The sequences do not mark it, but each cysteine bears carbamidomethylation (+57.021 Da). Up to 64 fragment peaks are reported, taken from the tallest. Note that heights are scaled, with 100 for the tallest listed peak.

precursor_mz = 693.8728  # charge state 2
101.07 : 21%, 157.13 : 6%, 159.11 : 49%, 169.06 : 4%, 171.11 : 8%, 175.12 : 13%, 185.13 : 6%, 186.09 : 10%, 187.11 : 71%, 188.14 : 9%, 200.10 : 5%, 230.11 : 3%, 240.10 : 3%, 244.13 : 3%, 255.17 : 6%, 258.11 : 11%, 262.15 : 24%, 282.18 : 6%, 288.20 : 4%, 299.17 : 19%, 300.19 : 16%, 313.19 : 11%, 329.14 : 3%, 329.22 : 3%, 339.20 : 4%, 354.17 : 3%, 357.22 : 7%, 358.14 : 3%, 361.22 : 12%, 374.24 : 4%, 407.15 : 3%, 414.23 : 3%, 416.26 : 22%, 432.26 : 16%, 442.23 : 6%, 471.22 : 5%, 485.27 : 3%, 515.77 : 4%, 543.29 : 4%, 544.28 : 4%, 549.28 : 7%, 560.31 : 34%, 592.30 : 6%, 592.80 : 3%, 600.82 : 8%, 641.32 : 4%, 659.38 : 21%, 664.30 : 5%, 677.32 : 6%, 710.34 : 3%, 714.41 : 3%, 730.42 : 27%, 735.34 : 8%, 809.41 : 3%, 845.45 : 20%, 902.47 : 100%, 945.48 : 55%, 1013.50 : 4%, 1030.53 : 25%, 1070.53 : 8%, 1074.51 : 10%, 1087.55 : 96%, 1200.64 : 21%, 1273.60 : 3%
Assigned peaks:
175.12	y1
262.15	y2
361.22	y3
432.26	y4
560.31	y5
659.38	y6
730.42	y7
845.45	y8
902.47	y9
1030.53	y10
515.77	y10++
1087.55	y11
544.28	y11++
1200.64	y12
600.82	y12++
187.11	b2
300.19	b3
485.27	b5
543.29	y5-NH3
1013.50	y10-NH3
1070.53	y11-NH3
592.30	y12-NH3++
282.18	b3-H2O
339.20	b4-H2O
710.34	b8-H2O
809.41	b9-H2O
159.11	a2
171.11	int(IG)
186.09	int(GQ)
200.10	int(QA)
299.17	int(IGQ)
358.14	int(GQGD)
101.07	immonium Q
Proposed sequence: SVIGQGDAVQAVSR
Assignment confidence: confident
Elemental formula: C57H99N19O21
Monoisotopic mass: 1385.7263 Da
Explained intensity: 74%
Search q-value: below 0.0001
Observed mass: 1385.731 Da
Probable co-eluting peptide: IAQEPIADNPYR/2 at m/z 693.85, with b2 185.13, b3 313.19, b4 442.23, y4 549.28, y5 664.30, y6 735.34, y8 945.48, y9 1074.51

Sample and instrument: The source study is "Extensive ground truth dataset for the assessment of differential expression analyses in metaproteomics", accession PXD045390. enzyme=trypsin. Spectra from Orbitrap Exploris 480, fragmentation method HCD.